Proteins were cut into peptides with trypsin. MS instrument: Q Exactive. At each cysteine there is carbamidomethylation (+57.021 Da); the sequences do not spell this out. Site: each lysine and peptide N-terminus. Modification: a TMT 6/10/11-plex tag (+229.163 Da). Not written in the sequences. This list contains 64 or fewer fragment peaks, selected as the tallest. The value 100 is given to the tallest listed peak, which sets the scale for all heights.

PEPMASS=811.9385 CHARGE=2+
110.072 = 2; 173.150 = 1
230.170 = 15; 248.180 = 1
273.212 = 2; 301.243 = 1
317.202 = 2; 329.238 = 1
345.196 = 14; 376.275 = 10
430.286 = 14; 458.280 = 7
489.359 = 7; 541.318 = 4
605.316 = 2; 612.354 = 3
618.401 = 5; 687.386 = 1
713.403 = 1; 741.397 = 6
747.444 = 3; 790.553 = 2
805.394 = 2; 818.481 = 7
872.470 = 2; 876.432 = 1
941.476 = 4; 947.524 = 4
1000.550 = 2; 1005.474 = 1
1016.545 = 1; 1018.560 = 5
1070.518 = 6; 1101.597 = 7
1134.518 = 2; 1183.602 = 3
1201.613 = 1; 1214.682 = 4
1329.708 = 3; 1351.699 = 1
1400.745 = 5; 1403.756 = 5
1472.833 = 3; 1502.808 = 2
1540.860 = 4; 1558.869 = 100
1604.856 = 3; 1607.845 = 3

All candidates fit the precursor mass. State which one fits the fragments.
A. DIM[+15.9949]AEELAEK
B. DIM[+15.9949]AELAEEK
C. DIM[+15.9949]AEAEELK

C fits best. Matching b and y ions: 8 for A, 8 for B and 14 for C.

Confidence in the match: 0.99
Peak identities: 376.275: y(1), 489.359: y(2), 618.401: y(3), 747.444: y(4), 818.481: y(5), 947.524: y(6), 1018.560: y(7), 345.196: b(1), 458.280: b(2), 605.316: b(3), 805.394: b(5), 876.432: b(6), 1005.474: b(7), 1134.518: b(8), 1000.550: y(7)-H2O, 1101.597: y(8)-CH4SO, 1214.682: y(9)-CH4SO, 541.318: b(3)-CH4SO, 612.354: b(4)-CH4SO, 741.397: b(5)-CH4SO, 941.476: b(7)-CH4SO, 1070.518: b(8)-CH4SO, 1183.602: b(9)-CH4SO, 317.202: a(1), 430.286: a(2), 230.170: cleaved tag